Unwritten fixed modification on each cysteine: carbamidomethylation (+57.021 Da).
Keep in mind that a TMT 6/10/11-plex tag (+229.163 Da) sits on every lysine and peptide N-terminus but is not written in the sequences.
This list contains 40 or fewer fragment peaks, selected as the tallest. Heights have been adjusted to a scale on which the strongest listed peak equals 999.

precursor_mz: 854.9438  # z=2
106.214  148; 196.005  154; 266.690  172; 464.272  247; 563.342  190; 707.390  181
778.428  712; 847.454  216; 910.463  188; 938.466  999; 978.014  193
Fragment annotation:
464.272 b2
563.342 b3
707.390 b5
778.428 b6
938.466 b7
910.463 a7
Top hit: YAVGSACIGGGQGIAV
Confidence in the match: high, 90%
Alternative assignments: n/a
Modified residues: only the fixed ones
Molecular formula: C71[13C]4H122N19[15N]O23S
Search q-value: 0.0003
Protein: 3-ketoacyl-CoA thiolase, mitochondrial (acaa2, Q7ZVG1)
Taxon: Danio rerio
Neutral mass: 1707.873 Da

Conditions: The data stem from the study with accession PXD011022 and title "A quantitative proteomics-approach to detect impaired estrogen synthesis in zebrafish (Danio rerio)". Sample source (organism): Danio rerio. Sample conditions: material: liver; time: 21 days exposure. enzyme=trypsin. The mass spectrometer was Q Exactive.